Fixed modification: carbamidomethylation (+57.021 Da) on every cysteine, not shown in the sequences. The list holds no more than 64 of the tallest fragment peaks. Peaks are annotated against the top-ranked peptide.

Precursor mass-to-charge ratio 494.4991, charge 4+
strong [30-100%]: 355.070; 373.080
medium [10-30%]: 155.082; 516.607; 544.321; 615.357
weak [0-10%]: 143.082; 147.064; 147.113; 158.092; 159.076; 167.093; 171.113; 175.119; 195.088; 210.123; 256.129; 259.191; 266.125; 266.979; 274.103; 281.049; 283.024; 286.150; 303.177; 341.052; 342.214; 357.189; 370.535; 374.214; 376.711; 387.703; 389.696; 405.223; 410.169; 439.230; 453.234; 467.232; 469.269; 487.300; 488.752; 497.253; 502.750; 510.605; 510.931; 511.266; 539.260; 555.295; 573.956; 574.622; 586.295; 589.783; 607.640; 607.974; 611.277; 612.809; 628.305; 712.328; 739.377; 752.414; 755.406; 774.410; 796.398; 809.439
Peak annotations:
* 175.12 = y1 +R
* 303.18 = y3 +GA
* 374.21 = y4 +A
* 487.30 = y5 +L
* 544.32 = y6 +G
* 615.36 = y7 +A
* 752.41 = y8 +H
* 376.71 = y8^2
* 809.44 = y9 +G
* 405.22 = y9^2
* 469.27 = y10^2 +K
* 555.30 = y12^2 +GD
* 370.54 = y12^3
* 158.09 = y1-17
* 286.15 = y3-17
* 357.19 = y4-17
* 256.13 = internal-PTG
* 266.13 = internal-GHA
* 274.10 = internal-TGD
Ranking:
- [Acetyl]-GPTGDPGKNGDKGHAGLAGAR [90%]
- GPTGDPGK[Acetyl]NGDKGHAGLAGAR [10%]
These differ only in where the modification sits.
Theoretical neutral mass: 1973.9667 Da
Precursor mass error: +0.3 ppm
Species: Homo sapiens
Observed mass: 1973.967 Da

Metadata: The sample was prepared from Homo sapiens. Conditions of this sample: clinical group: histologically normal; time: fetal; material: ovary; extract: SDS-PAGE gel protein fractionation; method: gel fractionation, LTQ Orbitrap Velos; fraction: 04. The digestion used trypsin. Fragment ions were generated by HCD.